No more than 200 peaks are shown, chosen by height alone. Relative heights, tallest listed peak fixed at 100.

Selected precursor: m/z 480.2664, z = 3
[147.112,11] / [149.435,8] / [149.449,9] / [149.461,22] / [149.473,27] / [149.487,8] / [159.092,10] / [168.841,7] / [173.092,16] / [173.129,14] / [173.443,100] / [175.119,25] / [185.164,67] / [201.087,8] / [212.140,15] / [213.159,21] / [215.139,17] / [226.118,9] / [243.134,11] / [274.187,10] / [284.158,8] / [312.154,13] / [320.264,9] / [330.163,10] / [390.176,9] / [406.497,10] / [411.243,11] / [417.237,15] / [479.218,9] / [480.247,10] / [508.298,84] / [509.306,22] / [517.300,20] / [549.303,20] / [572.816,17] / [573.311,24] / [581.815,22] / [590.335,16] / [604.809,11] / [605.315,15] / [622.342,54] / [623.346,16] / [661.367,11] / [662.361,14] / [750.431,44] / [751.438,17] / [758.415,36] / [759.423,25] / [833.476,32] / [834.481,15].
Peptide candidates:
1. VLESIM[+15.9949]KNPHVR - 99%
Chemical formula: C62H107N19O18S
Precursor mass error: +0.8 ppm
Backbone bonds with an ion: 8 of 11
Source protein: Nad dependent epimerase/dehydratase family protein (CD630_36040, Q181K7)
Position in protein: 196-207
Observed mass: 1437.777 Da
Stretches of unproven order: V1-L2, S4-M6
Matched peaks:
* 508.298 = y4
* 185.164 = a2
* 622.342 = y5
* 750.431 = y6
* 833.476 = y7-CH4SO
* 175.119 = y1
* 509.306 = y4 isotope
* 213.159 = b2
* 549.303 = y9^2
* 517.300 = y9-CH4SO^2
* 215.139 = internal LE-CO
* 751.438 = y6 isotope
* 623.346 = y5 isotope
* 605.315 = y5-NH3
* 834.481 = y7-CH4SO isotope
* 312.154 = internal LES-H2O
* 411.243 = y3
* 243.134 = internal LE
* 604.809 = y10-H2O^2
* 330.163 = internal LES
* 274.187 = y2

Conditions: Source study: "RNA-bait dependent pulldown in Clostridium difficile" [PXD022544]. The biological material was derived from Clostridioides difficile 630. RNA-binding proteins of Clostridium difficile strain 630 were captured from cell lysate with biotinylated bait RNAs on streptavidin beads and identified by mass spectrometry. Enzyme used for proteolysis: trypsin. MS/MS on Orbitrap Fusion, fragmentation by HCD.